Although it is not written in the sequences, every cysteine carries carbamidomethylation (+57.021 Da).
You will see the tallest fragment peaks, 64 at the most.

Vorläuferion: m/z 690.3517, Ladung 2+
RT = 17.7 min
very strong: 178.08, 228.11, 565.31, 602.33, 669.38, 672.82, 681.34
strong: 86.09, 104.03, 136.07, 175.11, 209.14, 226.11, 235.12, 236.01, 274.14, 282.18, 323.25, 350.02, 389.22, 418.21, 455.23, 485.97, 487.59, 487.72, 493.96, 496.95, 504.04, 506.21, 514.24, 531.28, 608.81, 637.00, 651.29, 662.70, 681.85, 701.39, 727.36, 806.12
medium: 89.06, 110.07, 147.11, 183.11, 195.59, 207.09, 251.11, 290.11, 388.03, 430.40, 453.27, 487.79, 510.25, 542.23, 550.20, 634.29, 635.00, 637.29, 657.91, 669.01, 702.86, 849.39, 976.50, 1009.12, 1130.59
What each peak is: 418.21: y3 +NER, 531.28: y4 +L, 602.33: y5 +A, 701.39: y6 +V, 608.81: y11++, 542.23: b5, 849.39: b8 +HVA, 290.11: b3-H2O, 514.24: a5, 681.34: p-H2O++, 86.09: Imm-L/I, 110.07: Imm-H, 136.07: Imm-Y
Hits:
- YSGPHHVALNER: 90%
Modifications: none | Chemical formula: C60H90N20O18 | Error: +10.6 ppm | Intensity explained: 22% | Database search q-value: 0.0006 | Source protein: inorganic diphosphatase (L484_026756, W9SD68) | Protein positions: 12-23 | Neutral mass: 1378.689 Da | Order not shown by the fragments: S2-H5, N10-R12

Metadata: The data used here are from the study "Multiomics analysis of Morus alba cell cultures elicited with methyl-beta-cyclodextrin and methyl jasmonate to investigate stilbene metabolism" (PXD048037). Sample organism: Morus alba. Recorded for this sample: material: suspension culture cells; extract: total protein, phenol extraction, tryptic digest. The enzyme used for digestion was trypsin. Instrument: 6550 iFunnel Q-TOF LC/MS (fragmentation by CID).